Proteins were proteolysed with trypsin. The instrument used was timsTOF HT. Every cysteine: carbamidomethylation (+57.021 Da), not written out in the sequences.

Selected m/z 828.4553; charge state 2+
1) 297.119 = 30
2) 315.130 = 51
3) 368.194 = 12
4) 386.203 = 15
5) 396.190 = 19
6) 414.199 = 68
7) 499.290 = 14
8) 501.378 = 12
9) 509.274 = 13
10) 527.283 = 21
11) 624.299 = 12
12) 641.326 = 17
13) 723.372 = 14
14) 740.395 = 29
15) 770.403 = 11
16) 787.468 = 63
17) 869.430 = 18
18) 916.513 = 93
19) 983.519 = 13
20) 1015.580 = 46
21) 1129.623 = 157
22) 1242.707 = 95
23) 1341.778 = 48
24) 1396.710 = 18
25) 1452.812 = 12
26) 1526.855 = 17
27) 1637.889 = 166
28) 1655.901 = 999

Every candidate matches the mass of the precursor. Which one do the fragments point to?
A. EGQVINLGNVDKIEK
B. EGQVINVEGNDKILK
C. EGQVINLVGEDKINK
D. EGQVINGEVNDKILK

Best fit: B
For the b and y ions, the match counts are 9 for A, 15 for B, 9 for C and 11 for D.

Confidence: almost certain
Assignments: 297.119 -> b3-H2O, 315.130 -> b3, 386.203 -> a4, 396.190 -> b4-H2O, 414.199 -> b4, 499.290 -> y9-H2O 2+, 501.378 -> y4, 509.274 -> b5-H2O, 527.283 -> b5, 624.299 -> b6-NH3, 641.326 -> b6, 723.372 -> b7-NH3, 740.395 -> b7, 787.468 -> y7, 869.430 -> b8, 916.513 -> y8, 1015.580 -> y9, 1129.623 -> y10, 1242.707 -> y11, 1341.778 -> y12, 1396.710 -> b13, 1452.812 -> y13-NH3, 1526.855 -> y14, 1655.901 -> precursor